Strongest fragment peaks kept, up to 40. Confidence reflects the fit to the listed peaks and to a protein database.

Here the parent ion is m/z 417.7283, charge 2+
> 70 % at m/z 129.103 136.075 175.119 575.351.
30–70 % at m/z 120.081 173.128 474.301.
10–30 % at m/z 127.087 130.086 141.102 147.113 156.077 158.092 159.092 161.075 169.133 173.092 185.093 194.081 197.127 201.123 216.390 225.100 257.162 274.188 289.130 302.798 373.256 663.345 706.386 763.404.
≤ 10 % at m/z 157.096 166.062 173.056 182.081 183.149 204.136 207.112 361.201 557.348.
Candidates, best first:
1. AGMTTVVR (99%)
PTMs: none
Theoretical neutral mass: 833.4429 Da
Precursor mass error: -1.0 ppm
Explained intensity: 37%
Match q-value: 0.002
Residues the ladder does not order: none
Labelled peaks: y1 = 175.119; y5 = 575.351; y4 = 474.301; y1-17 = 158.092; y7 = 763.404; y2-17 = 257.162; y3 = 373.256; y2 = 274.188; y6 = 706.386; y5-18 = 557.348

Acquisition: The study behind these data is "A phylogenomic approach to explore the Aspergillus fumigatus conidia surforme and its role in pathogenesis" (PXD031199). Recorded for this sample: material: conidial surface peptides (trypsin shaving); medium: potato dextrose agar. For digestion, trypsin was used. Measurements were performed with Q Exactive HF as the instrument.